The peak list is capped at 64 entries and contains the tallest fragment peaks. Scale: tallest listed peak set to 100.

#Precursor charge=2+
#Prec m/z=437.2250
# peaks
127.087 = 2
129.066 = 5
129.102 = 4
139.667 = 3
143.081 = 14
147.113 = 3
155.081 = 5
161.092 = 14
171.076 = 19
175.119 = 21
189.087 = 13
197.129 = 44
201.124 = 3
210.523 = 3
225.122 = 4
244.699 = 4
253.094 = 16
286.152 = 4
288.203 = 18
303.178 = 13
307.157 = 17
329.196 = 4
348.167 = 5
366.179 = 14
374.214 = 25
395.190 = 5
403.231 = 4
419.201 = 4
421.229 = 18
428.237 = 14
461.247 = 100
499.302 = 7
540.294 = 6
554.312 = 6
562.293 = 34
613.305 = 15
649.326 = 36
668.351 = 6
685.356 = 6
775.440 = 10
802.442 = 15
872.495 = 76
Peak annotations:
  175.119 y1
  303.178 y2
  374.214 y3
  461.247 y4
  562.293 y5
  649.326 y6
  225.122 b2
  286.152 y2-NH3
  395.190 b4-H2O
  197.129 a2
  161.092 int. ST-CO
  171.076 int. ST-H2O
  189.087 int. ST
  201.124 int. IS
Candidate sequences:
* [-17.0265]-QISTSAQR | 99%
Mods: cyclisation to pyroglutamate on the N-terminus
Calculated mass: 872.4352 Da
Mass error: +0.3 ppm
Bonds covered: 6 of 7
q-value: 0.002
Order not fixed by the main ion series: Q1-I2

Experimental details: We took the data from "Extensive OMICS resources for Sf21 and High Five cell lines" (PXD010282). Species in the dataset: Spodoptera frugiperda and Trichoplusia ni. Recorded for this sample: strain: High Five; material: cells; extract: tryptic peptides, high pH reversed-phase prefractionated; method: MaxQuant Andromeda peak list, HCD FTMS. Protease used: trypsin. Processing: isotope clusters collapsed and converted to charge 1; other peaks left as measured.